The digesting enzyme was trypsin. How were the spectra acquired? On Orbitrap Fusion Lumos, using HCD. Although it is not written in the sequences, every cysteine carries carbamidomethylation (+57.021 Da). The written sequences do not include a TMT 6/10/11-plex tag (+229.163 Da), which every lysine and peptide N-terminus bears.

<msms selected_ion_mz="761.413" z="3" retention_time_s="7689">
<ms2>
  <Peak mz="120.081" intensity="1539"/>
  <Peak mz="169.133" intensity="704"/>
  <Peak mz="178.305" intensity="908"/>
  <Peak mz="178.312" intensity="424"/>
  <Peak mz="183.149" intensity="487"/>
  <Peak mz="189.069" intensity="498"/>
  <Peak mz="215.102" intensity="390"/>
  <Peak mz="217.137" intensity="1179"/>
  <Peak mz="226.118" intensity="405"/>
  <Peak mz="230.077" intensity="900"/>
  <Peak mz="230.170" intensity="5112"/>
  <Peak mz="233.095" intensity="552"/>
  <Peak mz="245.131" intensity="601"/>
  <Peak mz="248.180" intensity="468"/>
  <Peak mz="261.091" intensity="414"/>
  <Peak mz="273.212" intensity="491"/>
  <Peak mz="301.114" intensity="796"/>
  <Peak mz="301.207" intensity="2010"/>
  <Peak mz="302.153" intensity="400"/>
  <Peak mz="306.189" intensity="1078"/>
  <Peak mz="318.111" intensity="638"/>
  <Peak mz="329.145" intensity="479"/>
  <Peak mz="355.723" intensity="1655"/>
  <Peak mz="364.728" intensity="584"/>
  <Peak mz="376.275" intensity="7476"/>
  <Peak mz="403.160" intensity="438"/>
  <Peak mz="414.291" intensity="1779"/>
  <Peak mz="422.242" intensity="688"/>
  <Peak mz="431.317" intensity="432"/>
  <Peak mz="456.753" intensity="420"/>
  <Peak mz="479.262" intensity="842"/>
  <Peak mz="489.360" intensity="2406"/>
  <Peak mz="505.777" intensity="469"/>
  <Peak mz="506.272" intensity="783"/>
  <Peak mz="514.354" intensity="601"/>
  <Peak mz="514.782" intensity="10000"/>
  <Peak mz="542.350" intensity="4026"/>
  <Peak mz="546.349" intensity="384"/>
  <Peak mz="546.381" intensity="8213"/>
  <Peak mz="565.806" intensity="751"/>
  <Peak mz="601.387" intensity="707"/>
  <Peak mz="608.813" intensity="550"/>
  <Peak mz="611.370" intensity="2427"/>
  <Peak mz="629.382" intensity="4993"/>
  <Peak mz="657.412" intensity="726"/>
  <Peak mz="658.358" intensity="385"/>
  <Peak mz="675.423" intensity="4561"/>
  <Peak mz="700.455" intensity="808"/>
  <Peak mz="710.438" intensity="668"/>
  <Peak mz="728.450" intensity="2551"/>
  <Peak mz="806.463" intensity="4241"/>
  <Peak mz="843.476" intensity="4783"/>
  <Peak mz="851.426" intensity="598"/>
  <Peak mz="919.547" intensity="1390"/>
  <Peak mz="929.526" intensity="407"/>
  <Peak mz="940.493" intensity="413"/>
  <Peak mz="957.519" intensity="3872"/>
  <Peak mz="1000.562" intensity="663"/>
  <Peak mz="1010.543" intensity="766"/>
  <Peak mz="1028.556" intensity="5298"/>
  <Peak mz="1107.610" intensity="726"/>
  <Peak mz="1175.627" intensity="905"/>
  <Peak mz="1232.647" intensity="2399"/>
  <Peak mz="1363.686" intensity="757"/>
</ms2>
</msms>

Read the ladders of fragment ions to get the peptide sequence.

Precursor neutral mass is 2281.217 Da (m/z 761.413, charge state 3+).

In the y series, reading runs from the C-terminus and begins at water plus a proton (19.018):
y1 376.275: +357.257 = K(+229.16)
y2 489.360: +113.085 = L/I
y3 546.381: +57.021 = G
y4 675.423: +129.042 = E
y5 806.463: +131.040 = M
y6 919.547: +113.084 = L/I
y8 1107.610: +188.063 = a gap consistent with G + M, or S + T
Subtract the last y ion from the whole peptide (MH+): 1174.61 = residues left unassigned

In the b series, reading runs from the N-terminus and begins at a proton (1.007):
b1 301.207: +300.200 = A with the terminal +229.16
b2 414.291: +113.084 = L/I
b3 542.350: +128.059 = Q
b4 629.382: +87.032 = S
b5 728.450: +99.068 = V
b6 843.476: +115.026 = D
b7 957.519: +114.043 = N
b8 1028.556: +71.037 = A
b9 1175.627: +147.071 = F
b10 1232.647: +57.020 = G
b11 1363.686: +131.039 = M

The spectrum is assigned to ALQSVDNAFGMLMEGLK, calculated mass 2281.222 Da. The ladders do not distinguish L from I.

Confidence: secure, 99%
Labelled peaks: 546.381 [y3] | 376.275 [y1] | 1028.556 [b8] | 230.170 [intact tag] | 629.382 [b4] | 843.476 [b6] | 675.423 [y4] | 806.463 [y5] | 542.350 [b3] | 957.519 [b7] | 728.450 [b5] | 611.370 [b4-H2O] | 489.360 [y2] | 1232.647 [b10] | 301.207 [b1] | 414.291 [b2] | 120.081 [imm. F] | 919.547 [y6] | 217.137 [ML-CO internal] | 1175.627 [b9] | 230.077 [DN internal] | 700.455 [a5] | 301.114 [DNA internal] | 1010.543 [b8-H2O] | 1363.686 [b11] | 657.412 [y4-H2O] | 1107.610 [y8] | 601.387 [a4] | 710.438 [b5-H2O] | 1000.562 [a8] | 318.111 [MEG internal] | 245.131 [ML internal] | 514.354 [a3] | 233.095 [ME-CO internal] | 189.069 [GM internal] | 273.212 [a1] | 329.145 [VDN internal] | 261.091 [ME internal] | 940.493 [b7-NH3] | 929.526 [a7] | 302.153 [GML internal] | 215.102 [VD internal]